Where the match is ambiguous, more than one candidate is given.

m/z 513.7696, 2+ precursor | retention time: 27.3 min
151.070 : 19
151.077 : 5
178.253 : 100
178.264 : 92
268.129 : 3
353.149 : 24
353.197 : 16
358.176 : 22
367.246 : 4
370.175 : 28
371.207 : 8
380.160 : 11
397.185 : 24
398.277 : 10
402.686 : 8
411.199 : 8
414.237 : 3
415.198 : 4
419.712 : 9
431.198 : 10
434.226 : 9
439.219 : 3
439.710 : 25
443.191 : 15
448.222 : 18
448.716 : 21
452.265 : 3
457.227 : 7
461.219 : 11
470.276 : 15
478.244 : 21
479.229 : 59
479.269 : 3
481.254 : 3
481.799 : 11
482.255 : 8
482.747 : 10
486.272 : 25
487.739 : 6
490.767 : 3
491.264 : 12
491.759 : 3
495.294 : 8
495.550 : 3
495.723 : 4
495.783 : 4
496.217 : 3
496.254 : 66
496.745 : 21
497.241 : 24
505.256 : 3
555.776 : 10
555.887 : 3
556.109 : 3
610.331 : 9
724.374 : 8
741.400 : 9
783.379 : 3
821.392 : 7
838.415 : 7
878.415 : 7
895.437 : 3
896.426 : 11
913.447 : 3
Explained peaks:
367.246: b3
411.199: b7-17(2+)
419.712: b7(2+)
439.219: b8-18(2+)
439.710: b8-17(2+)
448.222: b8(2+)
448.716: y8-17(2+)
457.227: y8(2+)
505.256: precursor-17(2+)
610.331: b5
724.374: b6
821.392: b7-17
838.415: b7
878.415: b8-17
895.437: b8
896.426: y8-17
913.447: y8
Rank 1: LPRDQNNGL [99%]
Mods: none
Monoisotopic mass: 1025.5254 Da
Mass error: -0.7 ppm
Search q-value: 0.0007
From protein: Kinase D-interacting substrate of 220 kDa (KIDINS220, Q9ULH0)
Protein positions: 1168-1176
Observed mass: 1025.525 Da

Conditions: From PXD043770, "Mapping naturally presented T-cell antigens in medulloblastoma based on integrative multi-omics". In terms of species, the sample is from Homo sapiens. The sample: material: brain tumor tissue; clinical group: medulloblastoma; extract: HLA class I immunoprecipitation (W6/32). No protease digestion was performed before the peptides were measured. Tandem mass spectra were obtained on Orbitrap Fusion Lumos by means of CID fragmentation.